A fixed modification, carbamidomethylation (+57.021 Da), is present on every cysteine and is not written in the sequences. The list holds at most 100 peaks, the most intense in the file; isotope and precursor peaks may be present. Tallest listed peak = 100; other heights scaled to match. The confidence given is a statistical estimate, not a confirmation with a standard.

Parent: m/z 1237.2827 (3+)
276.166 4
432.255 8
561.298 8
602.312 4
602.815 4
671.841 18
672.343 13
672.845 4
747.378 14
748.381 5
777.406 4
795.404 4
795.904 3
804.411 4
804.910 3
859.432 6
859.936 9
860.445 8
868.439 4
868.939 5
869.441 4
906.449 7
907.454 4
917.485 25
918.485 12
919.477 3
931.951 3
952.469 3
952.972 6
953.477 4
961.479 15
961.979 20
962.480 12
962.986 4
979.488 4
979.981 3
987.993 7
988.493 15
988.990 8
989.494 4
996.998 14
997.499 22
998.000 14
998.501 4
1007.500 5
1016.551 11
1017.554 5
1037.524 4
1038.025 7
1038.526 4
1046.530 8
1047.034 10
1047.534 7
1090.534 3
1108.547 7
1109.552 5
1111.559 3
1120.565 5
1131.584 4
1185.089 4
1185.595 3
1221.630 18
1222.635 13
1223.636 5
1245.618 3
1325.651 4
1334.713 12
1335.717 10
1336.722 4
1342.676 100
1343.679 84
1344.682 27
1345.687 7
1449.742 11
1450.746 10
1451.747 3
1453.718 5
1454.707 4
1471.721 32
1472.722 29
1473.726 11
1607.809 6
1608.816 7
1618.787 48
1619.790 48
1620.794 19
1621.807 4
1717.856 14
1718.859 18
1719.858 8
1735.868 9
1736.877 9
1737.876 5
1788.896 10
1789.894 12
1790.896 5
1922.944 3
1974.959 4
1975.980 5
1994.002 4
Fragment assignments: {"276.166": "y2", "432.255": "y4", "561.298": "y5", "747.378": "y6", "917.485": "y8", "1016.551": "y9", "1131.584": "y10", "1245.618": "y11", "1342.676": "y12", "671.841": "y12²⁺", "1471.721": "y13", "1618.787": "y14", "1717.856": "y15", "859.432": "y15²⁺", "1788.896": "y16", "1974.959": "y17", "987.993": "y17²⁺", "777.406": "b6", "906.449": "b7", "1007.500": "b8", "1108.547": "b9", "1221.630": "b10", "1334.713": "b11", "1449.742": "b12", "1607.809": "b14", "804.411": "b14²⁺", "1735.868": "b15", "868.439": "b15²⁺", "961.479": "b16²⁺", "996.998": "b17²⁺", "1046.530": "b18²⁺", "1325.651": "y12-NH3", "1453.718": "y13-H2O", "1090.534": "b9-H2O", "602.312": "b10-H2O²⁺", "795.404": "b14-H2O²⁺", "1718.859": "b15-NH3", "952.469": "b16-H2O²⁺", "952.972": "b16-NH3²⁺", "988.493": "b17-NH3²⁺", "1037.524": "b18-H2O²⁺", "1038.025": "b18-NH3²⁺", "1111.559": "b19-NH3²⁺", "602.815": "b10-H2O²⁺ iso1", "672.343": "y12²⁺ iso1", "672.845": "y12²⁺ iso2", "748.381": "y6 iso1", "795.904": "b14-H2O²⁺ iso1", "804.910": "b14²⁺ iso1", "859.936": "y15²⁺ iso1", "860.445": "y15²⁺ iso2", "868.939": "b15²⁺ iso1", "869.441": "b15²⁺ iso2", "907.454": "b7 iso1", "918.485": "y8 iso1", "953.477": "b16-NH3²⁺ iso1", "961.979": "b16²⁺ iso1", "962.480": "b16²⁺ iso2", "962.986": "b16²⁺ iso3", "988.990": "b17-NH3²⁺ iso1", "989.494": "b17-NH3²⁺ iso2", "997.499": "b17²⁺ iso1", "998.000": "b17²⁺ iso2", "998.501": "b17²⁺ iso3", "1017.554": "y9 iso1", "1038.526": "b18-NH3²⁺ iso1", "1047.034": "b18²⁺ iso1", "1047.534": "b18²⁺ iso2", "1109.552": "b9 iso1", "1222.635": "b10 iso1", "1223.636": "b10 iso2", "1335.717": "b11 iso1", "1336.722": "b11 iso2", "1343.679": "y12 iso1", "1344.682": "y12 iso2", "1345.687": "y12 iso3", "1450.746": "b12 iso1", "1451.747": "b12 iso2", "1472.722": "y13 iso1", "1473.726": "y13 iso2", "1608.816": "b14 iso1", "1619.790": "y14 iso1", "1620.794": "y14 iso2", "1621.807": "y14 iso3", "1719.858": "b15-NH3 iso1", "1736.877": "b15 iso1", "1737.876": "b15 iso2", "1789.894": "y16 iso1", "1790.896": "y16 iso2"}
Sequence: RLFNM[+15.9949]VETTILDGTQWAVFEPNDVGLWEGVTR (near certain)
Chemical formula: C167H253N43O51S; Precursor mass error: +0.4 ppm; Matched intensity: 96%; Protein: Phage tail sheath protein (FEAC_28460, A0A0D8FR14); Location: 420-451; Taxon: Ferrimicrobium acidiphilum; Measured neutral mass: 3708.826 Da

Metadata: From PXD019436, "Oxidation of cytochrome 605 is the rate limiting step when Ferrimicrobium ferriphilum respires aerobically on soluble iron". In terms of species, the sample is from Ferrimicrobium acidiphilum DSM 19497. Sample conditions: strain: DSM 19497; material: cells. The digestion used trypsin. Acquisition: HCD on Orbitrap Fusion.